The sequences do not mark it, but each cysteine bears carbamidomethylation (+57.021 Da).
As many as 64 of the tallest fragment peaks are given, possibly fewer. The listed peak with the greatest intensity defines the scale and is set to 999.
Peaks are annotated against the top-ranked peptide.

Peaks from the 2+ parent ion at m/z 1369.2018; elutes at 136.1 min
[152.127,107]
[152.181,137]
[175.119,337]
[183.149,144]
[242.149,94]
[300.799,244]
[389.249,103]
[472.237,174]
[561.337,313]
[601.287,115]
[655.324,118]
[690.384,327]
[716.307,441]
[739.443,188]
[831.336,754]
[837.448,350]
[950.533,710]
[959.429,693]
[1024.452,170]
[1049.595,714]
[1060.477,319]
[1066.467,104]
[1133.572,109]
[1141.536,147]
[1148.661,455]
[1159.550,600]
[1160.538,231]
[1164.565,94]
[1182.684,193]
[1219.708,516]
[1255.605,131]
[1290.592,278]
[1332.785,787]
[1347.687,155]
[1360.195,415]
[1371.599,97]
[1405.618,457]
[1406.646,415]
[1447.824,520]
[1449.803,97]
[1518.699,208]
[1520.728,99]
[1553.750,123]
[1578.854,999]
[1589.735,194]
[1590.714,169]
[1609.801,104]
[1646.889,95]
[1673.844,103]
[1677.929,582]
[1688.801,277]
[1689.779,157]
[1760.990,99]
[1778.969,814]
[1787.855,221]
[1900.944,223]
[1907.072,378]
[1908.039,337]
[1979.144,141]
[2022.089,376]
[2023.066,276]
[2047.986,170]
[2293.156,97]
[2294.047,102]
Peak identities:
y1 +R: 175.119
y3 +TL: 389.249
y5 +TA: 561.337
y6 +E: 690.384
y7 +F: 837.448
y8 +L: 950.533
y9 +V: 1049.595
y10 +V: 1148.661
y11 +A: 1219.708
y12 +L: 1332.785
y13 +D: 1447.824
y14 +M: 1578.854
y15 +V: 1677.929
y16 +T: 1778.969
y17 +K: 1907.072
y18 +D: 2022.089
y20²⁺ +ED: 1133.572
y22²⁺ +ED: 1255.605
b4: 472.237
b5 +E: 601.287
b6 +D: 716.307
b7 +D: 831.336
b8 +K: 959.429
b9 +T: 1060.477
b10 +V: 1159.550
b11 +M: 1290.592
b12 +D: 1405.618
b13 +L: 1518.699
b14 +A: 1589.735
b15 +V: 1688.801
b16 +V: 1787.855
b17 +L: 1900.944
b18 +F: 2047.986
y16-H2O: 1760.990
b10-H2O: 1141.536
p-H2O²⁺: 1360.195
ID: VKEDEDDKTVMDLAVVLFETATLR
Match confidence: 0.99
Calculated monoisotopic mass: 2736.3892 Da
Matched intensity: 77%
Bonds covered: 19 of 23
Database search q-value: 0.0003
Precursor neutral mass: 2736.389 Da
Order not shown by the fragments: V1-K2, E3-D4, T20-A21, T22-L23

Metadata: Species of origin: Rattus norvegicus. The proteins had been digested by trypsin. Acquired on Q Exactive with HCD.